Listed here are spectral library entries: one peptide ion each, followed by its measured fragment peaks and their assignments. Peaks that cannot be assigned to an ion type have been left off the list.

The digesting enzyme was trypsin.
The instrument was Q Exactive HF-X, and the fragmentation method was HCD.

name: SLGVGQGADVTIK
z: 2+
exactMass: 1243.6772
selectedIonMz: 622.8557
MZ: [101.073, 129.104, 130.088, 147.115, 157.099, 173.131, 186.090, 201.126, 240.137, 244.096, 258.148, 260.200, 329.223, 357.219, 361.248, 436.237, 460.318, 513.789, 613.849, 703.407, 814.441, 831.467, 871.465, 888.489, 987.554, 1044.573]
I: [2, 29, 5, 12, 10, 100, 5, 42, 3, 7, 52, 7, 17, 6, 9, 3, 7, 3, 4, 26, 5, 5, 4, 56, 7, 37]
label: ["imm. Q", "y1-H2O", "y1-NH3", "y1", "internal GV", "a2", "internal GQ", "b2", "b3-H2O", "internal GAD", "b3", "y2", "a4", "b4", "y3", "y9-NH3^2+", "y4", "y11-H2O^2+", "prec-H2O^2+", "y7", "y8-NH3", "y8", "y9-NH3", "y9", "y10", "y11"]
How sure: 99%